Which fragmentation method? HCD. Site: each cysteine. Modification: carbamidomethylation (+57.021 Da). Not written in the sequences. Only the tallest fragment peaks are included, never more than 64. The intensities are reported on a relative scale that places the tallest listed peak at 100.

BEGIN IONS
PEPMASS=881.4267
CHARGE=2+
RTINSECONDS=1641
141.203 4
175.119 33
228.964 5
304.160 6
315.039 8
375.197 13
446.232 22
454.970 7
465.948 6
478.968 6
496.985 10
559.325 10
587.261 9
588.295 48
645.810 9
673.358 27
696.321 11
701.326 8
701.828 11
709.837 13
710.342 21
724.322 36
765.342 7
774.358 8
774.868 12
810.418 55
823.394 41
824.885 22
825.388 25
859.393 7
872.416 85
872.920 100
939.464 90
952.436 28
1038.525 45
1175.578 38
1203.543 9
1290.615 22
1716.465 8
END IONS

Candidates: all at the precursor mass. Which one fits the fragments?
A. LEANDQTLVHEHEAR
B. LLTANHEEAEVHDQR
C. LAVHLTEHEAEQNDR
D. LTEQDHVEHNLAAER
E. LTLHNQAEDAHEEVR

Answer: D
Matched b and y ions by option: 3 for A, 2 for B, 2 for C, 21 for D and 3 for E.

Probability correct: 99%
Explained peaks: y1 175.119, y2 304.160, y3 375.197, y4 446.232, y5 559.325, b5 587.261, y10++ 588.295, y11++ 645.810, y6 673.358, y12-NH3++ 701.326, y12-NH3++ isotope 701.828, y12++ 709.837, y12++ isotope 710.342, b6 724.322, y13++ 774.358, y7 810.418, b7 823.394, y14++ 824.885, y14++ isotope 825.388, prec-H2O++ 872.416, prec-NH3++ 872.920, y8 939.464, b8 952.436, y9 1038.525, y10 1175.578, b10 1203.543, y11 1290.615